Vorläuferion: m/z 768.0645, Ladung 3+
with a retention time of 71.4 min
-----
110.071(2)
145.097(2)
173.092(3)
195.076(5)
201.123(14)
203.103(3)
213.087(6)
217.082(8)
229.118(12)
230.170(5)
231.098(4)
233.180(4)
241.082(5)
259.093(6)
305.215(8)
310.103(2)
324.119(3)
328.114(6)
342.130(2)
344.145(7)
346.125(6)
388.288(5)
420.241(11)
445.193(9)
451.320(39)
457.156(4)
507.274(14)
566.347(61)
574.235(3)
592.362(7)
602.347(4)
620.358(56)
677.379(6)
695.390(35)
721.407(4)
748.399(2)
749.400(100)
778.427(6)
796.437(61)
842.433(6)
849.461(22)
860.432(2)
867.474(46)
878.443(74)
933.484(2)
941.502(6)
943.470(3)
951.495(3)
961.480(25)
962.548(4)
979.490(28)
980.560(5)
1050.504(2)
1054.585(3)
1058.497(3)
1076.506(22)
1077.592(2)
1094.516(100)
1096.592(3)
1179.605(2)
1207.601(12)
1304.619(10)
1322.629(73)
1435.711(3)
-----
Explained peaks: y1 at 451.320 | y2 at 566.347 | y3 at 695.390 | y4 at 796.437 | y5 at 867.474 | y6 at 980.560 | b1 at 420.241 | b2 at 507.274 | b3 at 620.358 | b4 at 749.400 | b5 at 878.443 | b6 at 979.490 | b7 at 1094.516 | b8 at 1207.601 | b9 at 1322.629 | b10 at 1435.711 | y3-H2O at 677.379 | y4-H2O at 778.427 | y5-H2O at 849.461 | y6-H2O at 962.548 | b3-H2O at 602.347 | b5-H2O at 860.432 | b6-H2O at 961.480 | b7-H2O at 1076.506 | b9-H2O at 1304.619 | a3 at 592.362 | a4 at 721.407 | a6 at 951.495 | a8 at 1179.605 | int. AT-CO at 145.097 | int. AT at 173.092 | int. SL at 201.123 | int. ET-CO at 203.103 | int. ET-H2O at 213.087 | int. TD at 217.082 | int. DI at 229.118 | int. ET at 231.098 | int. EE-H2O at 241.082 | int. EE at 259.093 | int. ETD-H2O at 328.114 | int. DID at 344.145 | int. ETD at 346.125 | int. TDID at 445.193 | cleaved tag at 305.215
ID: [+304.2071]-DSLEETDIDIATEDK[+304.2071]
ID confidence: 0.99
Mods: a TMTpro tag on the N-terminus and a TMTpro tag on K15; Calculated monoisotopic mass: 2301.1721 Da; Matched intensity: 93%; Cleavages seen: 14 of 14; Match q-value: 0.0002; Protein: 3',5'-cyclic-AMP phosphodiesterase 4B (Pde4b, P14646); Precursor neutral mass: 2301.172 Da

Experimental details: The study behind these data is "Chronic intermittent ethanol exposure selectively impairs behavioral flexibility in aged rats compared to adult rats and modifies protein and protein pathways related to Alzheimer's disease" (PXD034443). The sample material stems from Rattus norvegicus. The enzyme used for digestion was trypsin. The instrument in this experiment was Q Exactive HF.